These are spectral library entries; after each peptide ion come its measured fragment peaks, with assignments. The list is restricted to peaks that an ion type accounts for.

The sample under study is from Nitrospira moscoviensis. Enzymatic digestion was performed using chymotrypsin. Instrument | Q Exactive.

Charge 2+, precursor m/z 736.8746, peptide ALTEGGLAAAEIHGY
productMz: 102.056; height: 86; annotation: Imm-E
productMz: 110.072; height: 531; annotation: Imm-H
productMz: 136.076; height: 97; annotation: Imm-Y
productMz: 157.134; height: 809; annotation: a2
productMz: 182.082; height: 82; annotation: y1
productMz: 185.129; height: 595; annotation: b2
productMz: 195.089; height: 153; annotation: int(HG)
productMz: 197.129; height: 104; annotation: int(LT-H2O)
productMz: 201.087; height: 78; annotation: int(AE)
productMz: 203.103; height: 268; annotation: int(TE-CO)
productMz: 215.139; height: 91; annotation: int(LT)
productMz: 228.135; height: 90; annotation: int(GGL)
productMz: 231.098; height: 259; annotation: int(TE)
productMz: 242.150; height: 58; annotation: int(GLA)
productMz: 244.093; height: 56; annotation: int(EGG)
productMz: 251.151; height: 161; annotation: int(IH)
productMz: 268.166; height: 290; annotation: b3-H2O
productMz: 270.109; height: 68; annotation: int(TEG-H2O)
productMz: 272.125; height: 56; annotation: int(AAE)
productMz: 286.177; height: 211; annotation: b3
productMz: 288.120; height: 107; annotation: int(TEG)
productMz: 299.172; height: 70; annotation: int(GGLA)
productMz: 343.162; height: 75; annotation: int(AAAE)
productMz: 345.141; height: 76; annotation: int(TEGG)
productMz: 358.150; height: 60; annotation: y3-H2O
productMz: 376.162; height: 1000; annotation: y3
productMz: 380.196; height: 67; annotation: int(EIH)
productMz: 397.211; height: 63; annotation: b4-H2O
productMz: 451.229; height: 63; annotation: int(AEIH)
productMz: 454.233; height: 68; annotation: b5-H2O
productMz: 489.247; height: 233; annotation: y4
productMz: 511.254; height: 169; annotation: b6-H2O
productMz: 618.288; height: 118; annotation: y5
productMz: 689.326; height: 172; annotation: y6
productMz: 760.364; height: 199; annotation: y7
productMz: 831.401; height: 258; annotation: y8
productMz: 944.486; height: 54; annotation: y9
productMz: 1001.506; height: 98; annotation: y10
productMz: 1058.530; height: 213; annotation: y11
productMz: 1187.571; height: 64; annotation: y12
ID confidence: 0.99